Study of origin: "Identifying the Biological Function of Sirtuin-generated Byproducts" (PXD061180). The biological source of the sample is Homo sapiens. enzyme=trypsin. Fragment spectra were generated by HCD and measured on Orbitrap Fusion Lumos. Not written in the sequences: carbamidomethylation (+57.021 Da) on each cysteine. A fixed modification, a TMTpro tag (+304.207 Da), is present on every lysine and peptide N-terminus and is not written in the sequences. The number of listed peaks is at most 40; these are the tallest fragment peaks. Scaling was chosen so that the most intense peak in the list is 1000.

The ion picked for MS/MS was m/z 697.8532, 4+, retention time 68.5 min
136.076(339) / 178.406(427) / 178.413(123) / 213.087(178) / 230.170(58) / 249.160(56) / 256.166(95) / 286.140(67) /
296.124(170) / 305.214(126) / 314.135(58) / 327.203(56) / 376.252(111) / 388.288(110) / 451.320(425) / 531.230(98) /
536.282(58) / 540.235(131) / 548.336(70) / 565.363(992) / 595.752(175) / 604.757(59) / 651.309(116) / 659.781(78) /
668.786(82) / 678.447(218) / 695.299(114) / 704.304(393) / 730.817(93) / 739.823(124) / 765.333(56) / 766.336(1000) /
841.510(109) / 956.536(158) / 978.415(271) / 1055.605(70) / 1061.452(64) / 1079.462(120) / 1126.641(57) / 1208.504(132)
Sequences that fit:
* ACDDPDTEQAALAAVDYINK | firm
Error: -1.6 ppm
Order not shown by the fragments: P5-D6, Q9-A13
Annotated peaks: 136.076 -> immonium Y | 213.087 -> int. DP | 256.166 -> int. AAL | 286.140 -> int. AVD | 296.124 -> int. PDT-18 | 305.214 -> cleaved tag | 314.135 -> int. PDT | 327.203 -> int. AALA | 376.252 -> b1 | 451.320 -> y1 | 536.282 -> b2 | 548.336 -> y2-17 | 565.363 -> y2 | 651.309 -> b3 | 678.447 -> y3 | 766.336 -> b4 | 841.510 -> y4 | 956.536 -> y5 | 978.415 -> b6 | 1055.605 -> y6 | 1061.452 -> b7-18 | 1079.462 -> b7 | 1126.641 -> y7 | 1208.504 -> b8